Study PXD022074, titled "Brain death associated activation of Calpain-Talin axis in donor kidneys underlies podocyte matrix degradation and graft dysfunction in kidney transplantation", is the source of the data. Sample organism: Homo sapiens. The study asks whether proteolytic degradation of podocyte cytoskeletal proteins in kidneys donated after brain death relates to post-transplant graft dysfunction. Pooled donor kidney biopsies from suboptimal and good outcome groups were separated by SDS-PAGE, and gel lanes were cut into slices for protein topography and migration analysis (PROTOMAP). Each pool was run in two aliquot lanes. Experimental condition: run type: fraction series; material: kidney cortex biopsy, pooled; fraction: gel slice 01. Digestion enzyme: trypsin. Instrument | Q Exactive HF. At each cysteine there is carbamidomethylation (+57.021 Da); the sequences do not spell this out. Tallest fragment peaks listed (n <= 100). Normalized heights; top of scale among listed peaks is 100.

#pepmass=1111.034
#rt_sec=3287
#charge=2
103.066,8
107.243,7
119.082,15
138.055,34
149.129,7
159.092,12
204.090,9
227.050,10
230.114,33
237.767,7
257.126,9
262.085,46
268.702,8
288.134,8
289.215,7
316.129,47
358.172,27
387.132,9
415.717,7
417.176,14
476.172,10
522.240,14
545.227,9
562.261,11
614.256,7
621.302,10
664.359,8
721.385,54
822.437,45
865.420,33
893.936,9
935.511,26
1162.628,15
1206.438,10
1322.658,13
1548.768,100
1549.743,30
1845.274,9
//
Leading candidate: WETQQPECGGILTGPYGSIK
Posterior probability: 99%
Molecular formula: C98H149N25O32S | Bond coverage: 10 of 19 | Protein: Cubilin (CUBN, O60494) | Residues: 583-602 | Species: Homo sapiens | Neutral mass: 2220.053 Da
Fragment annotation: {"y6": 664.359, "y7": 721.385, "y8": 822.437, "y9": 935.511, "y12": 1162.628, "y13": 1322.658, "y15": 1548.768, "b2": 316.129, "b3": 417.176, "b4": 545.227, "y17-H2O²⁺": 893.936, "a2": 288.134, "int TQ": 230.114, "int TQQ": 358.172, "int PEC": 387.132, "int PECGGI": 614.256, "imm(W)": 159.092}